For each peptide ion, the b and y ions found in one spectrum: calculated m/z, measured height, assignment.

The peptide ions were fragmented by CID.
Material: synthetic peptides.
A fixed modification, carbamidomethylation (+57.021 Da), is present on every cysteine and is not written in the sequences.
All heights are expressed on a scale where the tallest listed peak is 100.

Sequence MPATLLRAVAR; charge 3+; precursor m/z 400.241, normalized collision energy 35
173.12|3 [y3^2+]
175.12|1 [y1]
229.10|2 [b2]
246.16|2 [y2]
286.68|1 [y5^2+]
300.14|2 [b3]
343.23|1 [y6^2+]
345.22|1 [y3]
392.23|5 [b7^2+]
416.26|1 [y4]
427.75|1 [b8^2+]
450.29|4 [y8^2+]
477.28|1 [b9^2+]
485.81|17 [y9^2+]
514.27|1 [b5]
534.34|100 [y10^2+]
572.36|7 [y5]
627.35|1 [b6]
685.45|1 [y6]

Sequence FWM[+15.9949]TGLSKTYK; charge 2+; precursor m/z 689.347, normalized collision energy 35
310.18|9 [y2]
313.68|1 [y5^2+]
334.15|51 [b2]
370.22|4 [y6^2+]
411.22|26 [y3]
449.26|4 [y8^2+]
481.19|19 [b3]
484.24|1 [b8^2+]
522.77|41 [y9^2+]
539.32|23 [y4]
582.24|12 [b4]
615.81|58 [y10^2+]
616.29|58 [b10^2+]
626.35|45 [y5]
639.26|18 [b5]
739.43|20 [y6]
752.34|8 [b6]
796.46|66 [y7]
839.38|5 [b7]
897.50|100 [y8]
967.47|3 [b8]
1044.54|95 [y9]
1068.52|10 [b9]
1230.62|4 [y10]
1231.58|20 [b10]

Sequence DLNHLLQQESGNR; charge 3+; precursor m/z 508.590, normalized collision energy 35
175.12|2 [y1]
217.11|1 [y4^2+]
229.12|5 [b2]
281.63|2 [y5^2+]
297.16|1 [b5^2+]
343.16|1 [b3]
346.18|51 [y3]
353.70|7 [b6^2+]
409.69|42 [y7^2+]
417.73|48 [b7^2+]
433.22|85 [y4]
466.23|4 [y8^2+]
480.22|2 [b4]
481.76|56 [b8^2+]
522.78|1 [y9^2+]
546.28|100 [b9^2+]
562.26|43 [y5]
589.79|49 [b10^2+]
591.30|6 [y10^2+]
593.30|7 [b5]
618.30|1 [b11^2+]
648.33|18 [y11^2+]
675.33|3 [b12^2+]
690.32|35 [y6]
706.39|47 [b6]
818.38|2 [y7]
834.45|23 [b7]
931.46|1 [y8]
962.51|4 [b8]
1091.55|1 [b9]

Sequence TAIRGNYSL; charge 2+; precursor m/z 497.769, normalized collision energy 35
173.09|20 [b2]
219.13|49 [y2]
250.15|1 [b5^2+]
286.18|3 [b3]
307.17|1 [b6^2+]
355.19|1 [y6^2+]
382.20|15 [y3]
388.71|15 [b7^2+]
411.73|7 [y7^2+]
432.22|100 [b8^2+]
442.28|18 [b4]
447.25|1 [y8^2+]
553.26|7 [y5]
613.34|19 [b6]
709.36|17 [y6]
776.40|88 [b7]
822.45|41 [y7]
863.44|54 [b8]
893.48|1 [y8]

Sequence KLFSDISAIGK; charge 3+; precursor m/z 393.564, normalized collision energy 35
147.11|5 [y1]
159.11|3 [y3^2+]
194.63|4 [y4^2+]
195.13|4 [b3^2+]
204.13|7 [y2]
238.15|38 [y5^2+]
238.65|38 [b4^2+]
242.19|9 [b2]
294.69|18 [y6^2+]
296.16|6 [b5^2+]
317.22|52 [y3]
352.70|29 [b6^2+]
389.25|4 [b3]
431.74|7 [b8^2+]
469.25|35 [y9^2+]
475.29|100 [y5]
476.29|29 [b4]
488.28|22 [b9^2+]
516.79|4 [b10^2+]
525.80|12 [y10^2+]
588.37|4 [y6]
591.31|51 [b5]
703.40|1 [y7]
704.40|20 [b6]
791.43|2 [b7]
862.47|2 [b8]

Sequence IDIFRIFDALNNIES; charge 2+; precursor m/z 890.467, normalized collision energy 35
342.20|17 [b3]
348.18|3 [y3]
453.27|1 [b7^2+]
462.22|5 [y4]
489.27|1 [b4]
546.30|1 [b9^2+]
576.26|48 [y5]
602.84|8 [b10^2+]
645.37|12 [b5]
646.34|6 [y11^2+]
659.86|6 [b11^2+]
689.35|13 [y6]
716.88|68 [b12^2+]
719.87|1 [y12^2+]
758.46|17 [b6]
760.38|18 [y7]
773.42|80 [b13^2+]
776.41|4 [y13^2+]
833.93|14 [y14^2+]
837.95|100 [b14^2+]
875.41|20 [y8]
905.52|50 [b7]
1020.55|36 [b8]
1022.48|10 [y9]
1091.59|40 [b9]
1135.56|3 [y10]
1204.67|95 [b10]
1291.66|3 [y11]
1318.72|17 [b11]
1432.76|13 [b12]
1438.73|2 [y12]
1545.84|25 [b13]
1551.82|1 [y13]